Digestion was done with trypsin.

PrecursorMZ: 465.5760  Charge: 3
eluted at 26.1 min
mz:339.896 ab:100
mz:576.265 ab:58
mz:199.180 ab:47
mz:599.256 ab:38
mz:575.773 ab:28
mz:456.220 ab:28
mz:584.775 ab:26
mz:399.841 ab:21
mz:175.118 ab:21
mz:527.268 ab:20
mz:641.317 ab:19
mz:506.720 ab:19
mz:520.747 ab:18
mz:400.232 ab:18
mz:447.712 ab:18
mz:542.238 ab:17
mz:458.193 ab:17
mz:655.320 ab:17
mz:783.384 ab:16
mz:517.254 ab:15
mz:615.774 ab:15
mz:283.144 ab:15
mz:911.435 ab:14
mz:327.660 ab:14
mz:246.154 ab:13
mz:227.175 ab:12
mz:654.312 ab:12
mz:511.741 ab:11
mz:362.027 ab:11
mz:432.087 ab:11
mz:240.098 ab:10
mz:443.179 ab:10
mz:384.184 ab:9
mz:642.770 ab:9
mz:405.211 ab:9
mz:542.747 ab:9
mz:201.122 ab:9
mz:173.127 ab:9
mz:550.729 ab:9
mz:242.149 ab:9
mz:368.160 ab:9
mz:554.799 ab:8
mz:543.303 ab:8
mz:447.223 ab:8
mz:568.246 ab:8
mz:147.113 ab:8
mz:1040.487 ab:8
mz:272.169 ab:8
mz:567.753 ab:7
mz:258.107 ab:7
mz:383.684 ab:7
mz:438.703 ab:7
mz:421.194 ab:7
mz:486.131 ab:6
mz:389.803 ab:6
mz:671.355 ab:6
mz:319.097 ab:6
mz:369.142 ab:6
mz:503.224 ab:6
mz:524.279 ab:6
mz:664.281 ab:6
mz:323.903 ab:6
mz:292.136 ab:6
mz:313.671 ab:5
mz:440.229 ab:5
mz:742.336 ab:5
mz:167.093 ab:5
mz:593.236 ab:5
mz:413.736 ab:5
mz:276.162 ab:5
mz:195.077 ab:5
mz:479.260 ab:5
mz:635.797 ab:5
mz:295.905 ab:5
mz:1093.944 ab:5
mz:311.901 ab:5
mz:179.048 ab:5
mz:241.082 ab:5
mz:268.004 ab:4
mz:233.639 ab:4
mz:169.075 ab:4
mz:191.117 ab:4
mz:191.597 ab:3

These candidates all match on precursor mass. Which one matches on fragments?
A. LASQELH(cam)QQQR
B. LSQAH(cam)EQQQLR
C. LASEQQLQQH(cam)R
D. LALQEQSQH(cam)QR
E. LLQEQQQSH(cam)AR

E (LLQEQQQSH(cam)AR).

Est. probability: 90%
Assigned peaks: y1 175.118, a2 199.180, b2 227.175, y2 246.154, y6-NH3^2 383.684, y3 440.229, y7-H2O^2 447.223, y7-NH3^2 447.712, y7^2 456.220, y8-H2O^2 511.741, y8^2 520.747, y4 527.268, y9-H2O^2 575.773, y9-NH3^2 576.265, y9^2 584.775, y10^2 641.317, y5 655.320, y6 783.384, y7 911.435, y8 1040.487